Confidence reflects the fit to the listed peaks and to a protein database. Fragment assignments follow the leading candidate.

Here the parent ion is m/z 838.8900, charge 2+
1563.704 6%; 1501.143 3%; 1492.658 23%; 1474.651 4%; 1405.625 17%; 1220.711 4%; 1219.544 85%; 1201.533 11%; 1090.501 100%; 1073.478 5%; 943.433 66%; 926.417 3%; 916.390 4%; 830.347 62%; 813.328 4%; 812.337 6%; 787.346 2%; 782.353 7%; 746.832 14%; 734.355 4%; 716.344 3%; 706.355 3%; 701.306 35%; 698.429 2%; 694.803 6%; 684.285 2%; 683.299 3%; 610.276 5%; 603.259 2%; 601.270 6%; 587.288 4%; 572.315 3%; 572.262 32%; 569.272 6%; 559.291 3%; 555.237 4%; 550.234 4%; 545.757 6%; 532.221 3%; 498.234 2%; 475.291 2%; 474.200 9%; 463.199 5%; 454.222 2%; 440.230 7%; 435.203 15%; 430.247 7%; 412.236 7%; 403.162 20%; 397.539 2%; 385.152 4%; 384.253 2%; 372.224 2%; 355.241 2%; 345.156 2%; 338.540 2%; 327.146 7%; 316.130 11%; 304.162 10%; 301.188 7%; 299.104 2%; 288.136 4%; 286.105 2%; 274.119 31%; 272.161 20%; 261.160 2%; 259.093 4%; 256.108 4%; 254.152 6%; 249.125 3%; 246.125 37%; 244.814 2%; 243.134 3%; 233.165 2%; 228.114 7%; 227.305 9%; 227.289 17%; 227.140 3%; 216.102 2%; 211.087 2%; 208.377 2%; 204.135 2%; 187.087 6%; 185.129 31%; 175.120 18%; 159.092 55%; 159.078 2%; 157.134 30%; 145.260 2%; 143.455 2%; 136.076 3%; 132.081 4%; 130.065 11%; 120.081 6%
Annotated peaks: 175.120: y1+ +R, 304.162: y2+ +E, 435.203: y3+ +M, 572.262: y4+ +H, 701.306: y5+ +E, 830.347: y6+ +E, 943.433: y7+ +L, 1090.501: y8+ +F, 545.757: y8++, 1219.544: y9+ +E, 610.276: y9++, 1405.625: y10+ +W, 1492.658: y11+ +S, 746.832: y11++, 1563.704: y12+ +A, 782.353: y12++, 185.129: b2+ +LA, 272.161: b3+ +S, 587.288: b5+ +WE, 734.355: b6+ +F, 555.237: y4-NH3+, 683.299: y5-H2O+, 684.285: y5-NH3+, 812.337: y6-H2O+, 813.328: y6-NH3+, 1073.478: y8-NH3+, 1201.533: y9-H2O+, 601.270: y9-H2O++, 694.803: y10-NH3++, 1474.651: y11-H2O+, 254.152: b3-H2O+, 440.230: b4-H2O+, 569.272: b5-H2O+, 716.344: b6-H2O+, 157.134: a2+, 559.291: a5+, 706.355: a6+, 159.078: int AS, 233.165: int FL-CO, 243.134: int LE, 246.125: int SW-CO, 256.108: int SW-H2O, 259.093: int EE, 261.160: int FL, 274.119: int SW, 288.136: int WE-CO, 316.130: int WE, 327.146: int ASW-H2O, 345.156: int ASW, 385.152: int SWE-H2O, 403.162: int SWE, 463.199: int WEF, 474.200: int ASWE, 550.234: int SWEF, 120.081: immonium F, 159.092: immonium W
Putative peptide: LASWEFLEEHMER (near certain, 99%)
PTMs: none
Molecular formula: C75H109N19O23S
Precursor mass error: -0.6 ppm
Bond coverage: 12 of 12
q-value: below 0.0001
Protein: Acetyl-CoA carboxylase 1 (ACC1, Q38970)
Species: Arabidopsis thaliana
Neutral mass: 1675.765 Da
Cleavage: one end was not made by the enzyme

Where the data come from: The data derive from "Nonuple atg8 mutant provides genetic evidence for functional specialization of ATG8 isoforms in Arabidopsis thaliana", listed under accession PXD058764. Organism of origin: Arabidopsis thaliana. Sample details: strain: Col-0; material: seedlings, 7-day-old; extract: streptavidin pull-down of biotinylated proteins, on-bead trypsin digest. Enzyme used for proteolysis: trypsin. Data were collected with HCD fragmentation on Orbitrap Exploris 480.